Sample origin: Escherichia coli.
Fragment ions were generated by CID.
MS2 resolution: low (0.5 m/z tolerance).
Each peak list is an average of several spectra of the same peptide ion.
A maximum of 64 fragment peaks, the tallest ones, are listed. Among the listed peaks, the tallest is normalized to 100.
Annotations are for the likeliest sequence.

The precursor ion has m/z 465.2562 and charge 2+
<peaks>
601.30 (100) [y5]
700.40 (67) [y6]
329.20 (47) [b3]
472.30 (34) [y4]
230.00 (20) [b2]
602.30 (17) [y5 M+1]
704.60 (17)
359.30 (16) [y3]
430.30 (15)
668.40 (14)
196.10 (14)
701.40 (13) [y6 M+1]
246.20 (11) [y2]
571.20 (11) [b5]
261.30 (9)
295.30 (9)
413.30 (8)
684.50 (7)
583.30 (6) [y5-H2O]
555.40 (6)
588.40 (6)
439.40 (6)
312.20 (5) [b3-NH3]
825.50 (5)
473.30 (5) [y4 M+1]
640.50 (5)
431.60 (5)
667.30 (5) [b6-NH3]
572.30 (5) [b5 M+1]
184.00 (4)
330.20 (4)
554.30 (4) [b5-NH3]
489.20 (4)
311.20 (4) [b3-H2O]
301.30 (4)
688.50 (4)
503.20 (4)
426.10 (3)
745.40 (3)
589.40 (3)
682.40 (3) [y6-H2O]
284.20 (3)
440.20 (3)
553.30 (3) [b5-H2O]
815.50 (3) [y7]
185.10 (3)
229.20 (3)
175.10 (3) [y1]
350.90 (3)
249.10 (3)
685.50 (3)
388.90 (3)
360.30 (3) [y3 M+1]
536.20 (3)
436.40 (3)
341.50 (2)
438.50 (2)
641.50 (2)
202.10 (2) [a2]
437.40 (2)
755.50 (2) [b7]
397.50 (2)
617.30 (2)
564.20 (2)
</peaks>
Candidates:
  NDVEIIAR, 0.99
Chemical formula: C39H68N12O14; Monoisotopic mass: 928.4978 Da; Explained intensity: 66%; Source protein: ADP-ribose pyrophosphatase (nudF, Q93K97); Order not shown by the fragments: none